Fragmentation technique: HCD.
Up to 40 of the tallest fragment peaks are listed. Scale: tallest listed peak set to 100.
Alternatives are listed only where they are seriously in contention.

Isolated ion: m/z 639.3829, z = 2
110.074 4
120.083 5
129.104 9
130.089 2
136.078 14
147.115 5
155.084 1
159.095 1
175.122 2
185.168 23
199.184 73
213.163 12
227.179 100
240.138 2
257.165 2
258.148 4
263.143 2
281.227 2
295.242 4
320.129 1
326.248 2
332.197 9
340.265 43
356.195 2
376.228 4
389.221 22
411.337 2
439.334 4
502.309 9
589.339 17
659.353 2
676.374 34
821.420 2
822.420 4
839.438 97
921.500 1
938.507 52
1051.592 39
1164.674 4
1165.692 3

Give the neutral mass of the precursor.
It comes to 1276.751 Da, via (m/z − 1.00728) × 2.

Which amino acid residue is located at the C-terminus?
Lysine [K].

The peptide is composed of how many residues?
It contains 12 residues.

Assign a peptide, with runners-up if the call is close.
LLLVYSSLGGQK - 99%

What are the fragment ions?
129.104 y1-H2O, 130.089 y1-NH3, 136.078 immonium Y, 147.115 y1, 185.168 int(LV-CO), 199.184 a2, 213.163 int(LV), 227.179 b2, 257.165 y2-H2O, 258.148 y2-NH3, 263.143 int(VY), 326.248 int(LLV), 332.197 y3, 340.265 b3, 376.228 int(LVY), 389.221 y4, 411.337 a4, 439.334 b4, 502.309 y5, 589.339 y6, 676.374 y7, 821.420 y8-H2O, 839.438 y8, 938.507 y9, 1051.592 y10, 1164.674 y11